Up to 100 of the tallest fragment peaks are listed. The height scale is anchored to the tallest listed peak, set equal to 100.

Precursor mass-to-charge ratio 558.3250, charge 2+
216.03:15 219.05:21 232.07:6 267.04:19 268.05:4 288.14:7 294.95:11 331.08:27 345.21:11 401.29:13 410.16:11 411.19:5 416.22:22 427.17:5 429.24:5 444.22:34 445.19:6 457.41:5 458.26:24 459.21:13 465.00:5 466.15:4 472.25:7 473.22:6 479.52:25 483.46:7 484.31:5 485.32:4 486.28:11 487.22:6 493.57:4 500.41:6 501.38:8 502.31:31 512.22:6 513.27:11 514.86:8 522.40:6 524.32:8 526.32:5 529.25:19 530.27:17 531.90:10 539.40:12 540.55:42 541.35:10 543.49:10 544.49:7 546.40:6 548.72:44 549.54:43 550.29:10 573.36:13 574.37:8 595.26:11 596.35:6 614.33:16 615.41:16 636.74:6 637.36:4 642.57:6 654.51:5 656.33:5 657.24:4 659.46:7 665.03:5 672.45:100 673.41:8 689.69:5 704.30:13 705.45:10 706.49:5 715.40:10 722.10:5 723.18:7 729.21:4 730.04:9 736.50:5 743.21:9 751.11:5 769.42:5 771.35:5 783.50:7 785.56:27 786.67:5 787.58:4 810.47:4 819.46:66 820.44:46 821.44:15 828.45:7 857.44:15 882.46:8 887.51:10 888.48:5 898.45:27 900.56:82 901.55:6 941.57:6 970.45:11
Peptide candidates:
1. SQDIGLTLLR | almost certain, 99%
Mods: none; Molecular formula: C48H86N14O16; Error: +0.7 ppm; Matched intensity: 34%; Cleavages seen: 8 of 9; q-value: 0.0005; Neutral mass: 1114.635 Da; Residues the ladder does not order: S1-Q2
Peak labels: 288.14 is y2 | 401.29 is y3 | 502.31 is y4 | 615.41 is y5 | 672.45 is y6 | 785.56 is y7 | 900.56 is y8 | 216.03 is b2 | 331.08 is b3 | 444.22 is b4 | 501.38 is b5 | 614.33 is b6 | 715.40 is b7 | 828.45 is b8 | 941.57 is b9 | 654.51 is y6-H2O | 427.17 is b4-NH3 | 810.47 is b8-H2O | 416.22 is a4 | 445.19 is b4 iso1 | 673.41 is y6 iso1 | 786.67 is y7 iso1 | 901.55 is y8 iso1

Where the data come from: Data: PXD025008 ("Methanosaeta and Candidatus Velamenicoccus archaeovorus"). Conditions of this sample: run type: fraction series; organism: Methanosaeta and Candidatus Velamenicoccus archaeovorus (enrichment culture); material: cells; medium: methanogenic medium with limonene as carbon source; fraction: gel slice 10. For digestion, trypsin was used. Instrument: LTQ Orbitrap Velos (fragmentation by CID). Low-resolution MS/MS; allow 0.5 m/z on fragment masses.